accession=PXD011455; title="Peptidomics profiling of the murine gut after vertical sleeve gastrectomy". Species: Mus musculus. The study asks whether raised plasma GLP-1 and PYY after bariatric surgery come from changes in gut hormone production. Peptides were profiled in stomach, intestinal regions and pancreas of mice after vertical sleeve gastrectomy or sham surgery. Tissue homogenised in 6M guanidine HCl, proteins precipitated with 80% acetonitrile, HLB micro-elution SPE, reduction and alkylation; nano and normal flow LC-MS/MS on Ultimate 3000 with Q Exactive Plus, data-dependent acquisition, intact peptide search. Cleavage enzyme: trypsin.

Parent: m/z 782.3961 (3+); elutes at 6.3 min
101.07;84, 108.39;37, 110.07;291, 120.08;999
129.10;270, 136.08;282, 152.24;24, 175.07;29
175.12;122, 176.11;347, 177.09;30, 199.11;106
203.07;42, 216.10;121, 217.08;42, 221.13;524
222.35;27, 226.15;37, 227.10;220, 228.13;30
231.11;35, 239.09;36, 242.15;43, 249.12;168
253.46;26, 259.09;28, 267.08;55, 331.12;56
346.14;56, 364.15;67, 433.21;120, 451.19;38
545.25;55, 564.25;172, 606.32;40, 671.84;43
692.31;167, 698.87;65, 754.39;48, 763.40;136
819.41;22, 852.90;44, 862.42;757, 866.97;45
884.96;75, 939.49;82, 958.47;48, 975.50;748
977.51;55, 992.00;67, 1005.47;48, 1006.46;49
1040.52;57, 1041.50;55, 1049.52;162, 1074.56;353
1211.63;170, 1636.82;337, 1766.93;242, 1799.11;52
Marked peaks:
- y1 +R, 175.12
- y4 +GSN, 433.21
- y5 +M, 564.25
- y8 +GLQ, 862.42
- y9 +I, 975.50
- y10 +V, 1074.56
- y11 +H, 1211.63
- y11++, 606.32
- y13++ +GK, 698.87
- y14++ +E, 763.40
- y16 +LQ, 1766.93
- b2 +FT, 249.12
- b3 +D, 364.15
- b4 +S, 451.19
- b6 +QL, 692.31
- b9 +QEG, 1006.46
- y9-NH3, 958.47
- y14-H2O++, 754.39
- y17-NH3++, 939.49
- y19-NH3++, 1040.52
- b2-H2O, 231.11
- b3-H2O, 346.14
- b15-NH3, 1636.82
- a2, 221.13
- internal DS-CO, 175.07
- internal DS, 203.07
- internal SQ, 216.10
- internal TD, 217.08
- internal QL, 242.15
- internal DSQ, 331.12
- immonium Q, 101.07
- immonium H, 110.07
- immonium F, 120.08
Interpretation: FTDSQLQEGKHVIGLQMGSNR
Confidence in the match: 99%
Other possibilities: nothing close
Modified residues: none | Monoisotopic mass: 2344.1594 Da | Mass error: +3.0 ppm | Matched intensity: 73% | From protein: Transgelin (Tagln, P37804) | Position in protein: 163-183 | Neutral mass: 2344.166 Da